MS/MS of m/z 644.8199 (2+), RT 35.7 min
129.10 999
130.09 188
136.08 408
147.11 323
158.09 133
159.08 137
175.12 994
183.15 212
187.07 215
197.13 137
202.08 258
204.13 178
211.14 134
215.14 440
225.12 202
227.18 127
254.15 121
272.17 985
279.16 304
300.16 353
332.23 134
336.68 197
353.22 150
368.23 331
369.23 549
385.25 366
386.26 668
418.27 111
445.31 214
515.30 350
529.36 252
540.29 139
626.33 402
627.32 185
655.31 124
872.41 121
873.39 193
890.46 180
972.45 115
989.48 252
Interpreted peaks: 175.12 (y1 +R) | 272.17 (y2 +P) | 336.68 (y5++ +N[+0.9840]RE) | 989.48 (y8 +VSM) | 187.07 (b2 +GE) | 300.16 (b3 +I) | 158.09 (y1-NH3) | 540.29 (y4-NH3) | 655.31 (y5-NH3) | 872.41 (y7-H2O) | 873.39 (y7-NH3) | 972.45 (y8-NH3) | 159.08 (a2)
Leading candidate: GEIVSMN[+0.9840]REPR (0.98)
Modified residues: deamidation on N7
Formula: C52H89N17O19S
Calculated mass: 1287.6241 Da
Precursor error: +0.9 ppm
Intensity explained: 33%
Bonds covered: 5 of 10
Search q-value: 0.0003
Order not fixed by the main ion series: G1-E2, V4-M6, N7-E9

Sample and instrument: The proteins were cleaved with trypsin. Precursors were fragmented using HCD; instrument: Q Exactive.